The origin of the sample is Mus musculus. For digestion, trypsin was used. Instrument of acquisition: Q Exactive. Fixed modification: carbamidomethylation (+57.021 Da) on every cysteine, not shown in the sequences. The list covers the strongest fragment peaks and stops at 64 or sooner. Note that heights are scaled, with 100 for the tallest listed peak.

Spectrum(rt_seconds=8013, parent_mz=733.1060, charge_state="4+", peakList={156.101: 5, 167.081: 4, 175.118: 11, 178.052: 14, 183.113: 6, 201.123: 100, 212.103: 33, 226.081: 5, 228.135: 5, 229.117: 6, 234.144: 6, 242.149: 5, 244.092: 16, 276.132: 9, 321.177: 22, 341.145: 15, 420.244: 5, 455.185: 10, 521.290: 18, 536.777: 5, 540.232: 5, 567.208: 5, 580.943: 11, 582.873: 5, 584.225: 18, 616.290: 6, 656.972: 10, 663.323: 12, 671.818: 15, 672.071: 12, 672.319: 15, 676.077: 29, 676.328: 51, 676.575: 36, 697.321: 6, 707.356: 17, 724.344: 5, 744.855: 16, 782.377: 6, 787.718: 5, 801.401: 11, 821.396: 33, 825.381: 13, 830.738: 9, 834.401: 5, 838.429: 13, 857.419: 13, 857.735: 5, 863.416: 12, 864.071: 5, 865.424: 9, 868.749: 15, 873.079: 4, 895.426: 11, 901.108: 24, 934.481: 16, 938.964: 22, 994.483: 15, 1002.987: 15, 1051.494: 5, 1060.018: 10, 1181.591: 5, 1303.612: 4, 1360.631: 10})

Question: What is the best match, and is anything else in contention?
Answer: DIPNENELQFQIKECHLNADTVSSK, 99%

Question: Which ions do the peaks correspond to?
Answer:
  201.123 a2
  212.103 internal-PN
  226.081 internal-NE-H2O
  228.135 internal-LN
  229.117 b2
  234.144 y2
  242.149 internal-LQ
  244.092 internal-NE
  276.132 internal-QF
  321.177 y3
  341.145 internal-PNE
  420.244 y4
  455.185 internal-PNEN
  521.290 y5
  584.225 internal-PNENE
  616.290 y11(2+)
  676.077 y23(4+)
  676.328 y23(4+) isotope
  676.575 y23(4+) 2nd isotope
  707.356 y7
  744.855 y13(2+)
  787.718 y20(3+)
  801.401 y14(2+)
  821.396 y8
  830.738 y21(3+)
  865.424 y15(2+)
  868.749 y22(3+)
  901.108 y23(3+)
  934.481 y9
  938.964 y16(2+)
  994.483 y17-NH3(2+)
  1002.987 y17(2+)
  1360.631 y12